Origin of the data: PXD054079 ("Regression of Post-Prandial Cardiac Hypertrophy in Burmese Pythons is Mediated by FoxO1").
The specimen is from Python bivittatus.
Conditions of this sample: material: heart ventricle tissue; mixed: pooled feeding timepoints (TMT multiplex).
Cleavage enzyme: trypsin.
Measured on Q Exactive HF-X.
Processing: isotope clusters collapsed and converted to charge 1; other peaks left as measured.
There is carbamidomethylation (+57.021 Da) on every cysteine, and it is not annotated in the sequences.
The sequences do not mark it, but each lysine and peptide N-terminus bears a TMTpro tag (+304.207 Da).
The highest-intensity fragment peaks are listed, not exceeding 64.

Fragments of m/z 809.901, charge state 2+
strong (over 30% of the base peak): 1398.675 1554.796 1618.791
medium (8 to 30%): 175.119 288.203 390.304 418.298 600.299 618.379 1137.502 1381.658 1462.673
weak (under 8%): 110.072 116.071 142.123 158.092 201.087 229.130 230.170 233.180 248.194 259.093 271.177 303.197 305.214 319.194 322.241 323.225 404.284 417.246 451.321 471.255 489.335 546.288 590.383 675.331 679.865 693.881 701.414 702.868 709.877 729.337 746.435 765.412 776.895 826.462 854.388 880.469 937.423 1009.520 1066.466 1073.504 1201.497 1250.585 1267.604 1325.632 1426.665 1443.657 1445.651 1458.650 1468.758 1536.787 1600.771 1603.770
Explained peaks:
ion	m/z
y1 +R	175.119
y2 +L	288.203
y3 +E	417.246
y4 +E	546.288
y5 +E	675.331
y9	1201.497
b1 +I	418.298
b2 +A	489.335
b3 +E	618.379
y1-17	158.092
y2-17	271.177
b9-18	1426.665
a1	390.304
a3	590.383
p	1618.791
cleaved tag	305.214
Possible peptides:
1. IAEM[Dioxidation]YEEELR | 0.90
Mods: dioxidation on M4
Elemental formula: C63[13C]7H112N14[15N]2O25S
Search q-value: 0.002
Protein match: Desmin (DES, A0A9F2KTA2)
Protein's organism: Python bivittatus
Observed mass: 1617.787 Da
Order taken from the database: M4-Y5